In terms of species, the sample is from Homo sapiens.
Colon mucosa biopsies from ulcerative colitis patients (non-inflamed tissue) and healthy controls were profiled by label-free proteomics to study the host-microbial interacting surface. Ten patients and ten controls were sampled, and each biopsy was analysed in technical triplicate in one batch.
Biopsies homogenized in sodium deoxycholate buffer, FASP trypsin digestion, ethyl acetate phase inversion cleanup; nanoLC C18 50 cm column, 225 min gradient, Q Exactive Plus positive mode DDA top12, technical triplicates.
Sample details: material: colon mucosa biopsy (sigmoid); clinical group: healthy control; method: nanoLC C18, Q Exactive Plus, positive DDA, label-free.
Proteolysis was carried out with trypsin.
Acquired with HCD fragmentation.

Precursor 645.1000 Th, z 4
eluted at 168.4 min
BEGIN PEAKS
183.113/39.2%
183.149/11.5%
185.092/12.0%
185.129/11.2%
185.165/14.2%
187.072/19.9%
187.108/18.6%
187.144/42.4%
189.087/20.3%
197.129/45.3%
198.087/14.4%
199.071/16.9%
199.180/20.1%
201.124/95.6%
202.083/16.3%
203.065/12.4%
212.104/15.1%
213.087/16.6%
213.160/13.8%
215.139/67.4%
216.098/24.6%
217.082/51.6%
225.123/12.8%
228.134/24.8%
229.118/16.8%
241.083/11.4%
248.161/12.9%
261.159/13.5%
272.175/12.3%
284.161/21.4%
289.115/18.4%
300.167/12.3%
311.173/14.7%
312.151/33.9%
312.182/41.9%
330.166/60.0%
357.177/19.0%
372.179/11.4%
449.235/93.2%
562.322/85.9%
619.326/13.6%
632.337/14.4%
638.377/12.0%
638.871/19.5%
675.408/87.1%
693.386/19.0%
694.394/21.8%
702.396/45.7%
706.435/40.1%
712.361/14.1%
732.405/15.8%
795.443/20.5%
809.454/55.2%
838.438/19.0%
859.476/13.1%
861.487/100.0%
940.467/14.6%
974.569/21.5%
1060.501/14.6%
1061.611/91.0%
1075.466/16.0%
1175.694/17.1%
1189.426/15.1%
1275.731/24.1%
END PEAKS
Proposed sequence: LSELSNSQQSVQTLSLWLIHHR selected as M+1 - good
PTMs: none
Formula: C113H182N34O35
Calculated monoisotopic mass: 2575.3507 Da
Explained intensity: 68%
Bonds covered: 13 of 21
Order not shown by the fragments: L1-S2, L4-Q8, S10-V11, T13-L14, H21-R22
Fragment annotation:
183.113 → b2-18
187.108 → int(SV)
187.144 → int(TL-28)
189.087 → int(SE-28)
197.129 → int(TL-18)
198.087 → int(SQ-18)
199.071 → int(SE-18)
201.124 → b2
202.083 → int(SN)
215.139 → int(TL)
216.098 → int(SQ)
217.082 → int(SE)
225.123 → y3^2
228.134 → int(VQ)
289.115 → int(SNS)
312.151 → b3-18
312.182 → y2
330.166 → b3
449.235 → y3
562.322 → y4
638.377 → y10^2
675.408 → y5
693.386 → y11-18^2
702.396 → y11^2
795.443 → y13^2
859.476 → y14^2
861.487 → y6
974.569 → y7
1061.611 → y8
1275.731 → y10